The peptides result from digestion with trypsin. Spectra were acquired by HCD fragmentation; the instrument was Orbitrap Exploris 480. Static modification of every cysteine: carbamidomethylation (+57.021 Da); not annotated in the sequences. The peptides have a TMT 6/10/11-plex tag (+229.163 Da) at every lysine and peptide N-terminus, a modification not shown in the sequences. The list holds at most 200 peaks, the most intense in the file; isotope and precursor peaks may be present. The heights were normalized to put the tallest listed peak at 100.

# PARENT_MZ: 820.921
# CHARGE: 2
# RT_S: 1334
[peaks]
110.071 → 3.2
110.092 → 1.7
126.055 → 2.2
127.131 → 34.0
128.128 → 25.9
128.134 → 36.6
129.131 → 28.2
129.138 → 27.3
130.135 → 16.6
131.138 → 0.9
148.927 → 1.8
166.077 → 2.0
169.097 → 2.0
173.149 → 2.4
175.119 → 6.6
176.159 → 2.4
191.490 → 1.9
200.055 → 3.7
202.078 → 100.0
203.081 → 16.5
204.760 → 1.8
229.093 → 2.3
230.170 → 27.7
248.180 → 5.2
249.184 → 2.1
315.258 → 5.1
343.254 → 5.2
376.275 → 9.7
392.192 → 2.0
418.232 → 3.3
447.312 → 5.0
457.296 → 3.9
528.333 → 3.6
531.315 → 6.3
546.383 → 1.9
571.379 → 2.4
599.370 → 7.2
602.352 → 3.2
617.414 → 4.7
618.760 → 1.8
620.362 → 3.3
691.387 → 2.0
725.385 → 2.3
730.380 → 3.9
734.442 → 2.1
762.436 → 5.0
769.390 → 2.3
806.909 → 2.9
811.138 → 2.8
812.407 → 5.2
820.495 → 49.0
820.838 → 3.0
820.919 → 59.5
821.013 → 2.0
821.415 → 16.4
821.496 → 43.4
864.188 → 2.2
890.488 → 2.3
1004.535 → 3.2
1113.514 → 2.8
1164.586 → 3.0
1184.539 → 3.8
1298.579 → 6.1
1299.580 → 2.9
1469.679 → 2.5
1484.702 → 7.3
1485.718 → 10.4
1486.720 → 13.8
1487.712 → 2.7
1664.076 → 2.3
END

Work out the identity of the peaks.
mz,ion
175.119,y1 +R
1113.514,y9
1184.539,y10 +A
1298.579,y11 +N
343.254,b1 +L
457.296,b2 +N
528.333,b3 +A
599.370,b4 +A
762.436,b5 +Y
890.488,b6 +Q
1004.535,b7 +N
392.192,y3-NH3
315.258,a1
571.379,a4
734.442,a5
812.407,prec-NH3^2
820.919,prec^2
230.170,tag ion
127.131,tag reporter
128.128,tag reporter
128.134,tag reporter
129.131,tag reporter
129.138,tag reporter
130.135,tag reporter
131.138,tag reporter
821.415,prec^2 isotope
1299.580,y11 isotope

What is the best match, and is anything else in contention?
1) LNAAYQNNNSFR, 0.99

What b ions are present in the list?
b1, b2, b3, b4, b5, b6 and b7.

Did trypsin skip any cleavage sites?
There are none.

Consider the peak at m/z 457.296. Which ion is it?
m/z 457.296 is assigned as b2, that is, the first 2 residues (LN), charge 1+.

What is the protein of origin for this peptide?
TonB-dependent siderophore receptor (EU348_12360, A0A411DNI3, Chryseobacterium indologenes), residues 209 to 220.